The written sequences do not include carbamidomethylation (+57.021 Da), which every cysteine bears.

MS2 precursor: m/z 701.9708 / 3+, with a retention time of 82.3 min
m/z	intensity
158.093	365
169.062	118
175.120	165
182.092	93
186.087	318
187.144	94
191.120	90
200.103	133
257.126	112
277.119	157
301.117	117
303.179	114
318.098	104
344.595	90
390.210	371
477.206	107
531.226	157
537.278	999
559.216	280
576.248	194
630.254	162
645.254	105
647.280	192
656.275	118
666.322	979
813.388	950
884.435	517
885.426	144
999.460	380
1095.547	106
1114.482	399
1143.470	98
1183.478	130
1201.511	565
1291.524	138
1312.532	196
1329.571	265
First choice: NADGFAAQQSDDAFEFSQR
Match confidence: very high
PTMs: none; Precursor mass error: -1.1 ppm; Matched intensity: 86%; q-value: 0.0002; From protein: Chitin-binding type-2 domain-containing protein (RvY_01193-1, A0A1D1UFT8); Position in protein: 857-875; Species: Ramazzottius varieornatus; Order taken from the database: N1-A2, G4-A6
Fragment ions:
175.120  y1
303.179  y2
390.210  y3
537.278  y4
666.322  y5
813.388  y6
884.435  y7
999.460  y8
1114.482  y9
1201.511  y10
1329.571  y11
186.087  b2
301.117  b3
576.248  b6
647.280  b7
1291.524  b13
1312.532  y11-NH3
656.275  y11-H2O++
169.062  b2-NH3
559.216  b6-NH3
630.254  b7-NH3
158.093  a2
200.103  int. AQ
257.126  int. QQ
277.119  int. FE

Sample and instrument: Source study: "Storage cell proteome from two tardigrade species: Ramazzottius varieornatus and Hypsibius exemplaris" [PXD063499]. The study's record names Ramazzottius varieornatus and Hypsibius exemplaris. The sample: material: storage cells; treatment: starved 48 h. The proteins had been digested by trypsin. The instrument was Orbitrap Exploris 480, and the fragmentation method was HCD.